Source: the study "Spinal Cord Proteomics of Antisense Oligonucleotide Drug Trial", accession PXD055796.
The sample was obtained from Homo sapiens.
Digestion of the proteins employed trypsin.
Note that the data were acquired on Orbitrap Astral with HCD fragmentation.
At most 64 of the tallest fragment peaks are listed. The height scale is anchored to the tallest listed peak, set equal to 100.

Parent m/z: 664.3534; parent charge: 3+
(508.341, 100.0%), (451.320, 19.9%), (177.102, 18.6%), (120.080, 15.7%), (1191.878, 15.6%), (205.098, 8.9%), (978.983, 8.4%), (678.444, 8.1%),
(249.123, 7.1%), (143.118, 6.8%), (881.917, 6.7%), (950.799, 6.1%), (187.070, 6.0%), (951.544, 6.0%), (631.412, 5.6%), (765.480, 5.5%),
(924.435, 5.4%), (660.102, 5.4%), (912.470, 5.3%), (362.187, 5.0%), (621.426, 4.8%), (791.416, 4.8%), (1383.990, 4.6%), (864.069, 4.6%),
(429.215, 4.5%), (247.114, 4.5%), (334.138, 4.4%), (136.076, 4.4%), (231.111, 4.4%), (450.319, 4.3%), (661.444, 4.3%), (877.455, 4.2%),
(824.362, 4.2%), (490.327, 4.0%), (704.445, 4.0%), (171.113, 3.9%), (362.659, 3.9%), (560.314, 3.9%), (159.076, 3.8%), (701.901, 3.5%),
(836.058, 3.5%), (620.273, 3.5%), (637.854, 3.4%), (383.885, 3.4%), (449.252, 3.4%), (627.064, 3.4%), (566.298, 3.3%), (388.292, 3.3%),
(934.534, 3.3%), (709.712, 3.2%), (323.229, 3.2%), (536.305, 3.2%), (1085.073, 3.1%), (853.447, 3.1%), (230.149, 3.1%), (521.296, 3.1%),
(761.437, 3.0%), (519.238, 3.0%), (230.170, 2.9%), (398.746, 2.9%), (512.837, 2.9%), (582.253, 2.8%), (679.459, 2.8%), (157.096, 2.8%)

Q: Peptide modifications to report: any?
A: Yes, it is modified: oxidation on M7 and a TMTpro tag on K16.

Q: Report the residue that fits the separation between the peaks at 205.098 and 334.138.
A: They sit 129.040 apart, and that matches glutamate (E) (residue mass 129.043).

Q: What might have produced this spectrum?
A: GFEFTLM[+15.9949]VVGESGLGK[+304.2071] [firm, 99%]

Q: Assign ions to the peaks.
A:
| m/z | ion |
|---|---|
| 120.080 | immonium F |
| 143.118 | int. GL-28 |
| 157.096 | int. VG |
| 159.076 | int. GE-28 |
| 171.113 | int. GL |
| 177.102 | a(2) |
| 187.070 | int. GE |
| 205.098 | b(2) |
| 231.111 | int. FT-18 |
| 247.114 | int. M[+15.9949]V |
| 249.123 | int. FT |
| 334.138 | b(3) |
| 451.320 | y(1) |
| 508.341 | y(2) |
| 582.253 | b(5) |
| 621.426 | y(3) |
| 678.444 | y(4) |
| 765.480 | y(5) |
| 824.362 | b(7)-18 |
| 951.544 | y(7) |

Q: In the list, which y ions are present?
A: y1, y2, y3, y4, y5 and y7.

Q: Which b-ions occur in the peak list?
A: b2, b3 and b5.

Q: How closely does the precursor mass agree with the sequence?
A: From the calculated m/z, 664.3541, an error of -1.1 ppm follows.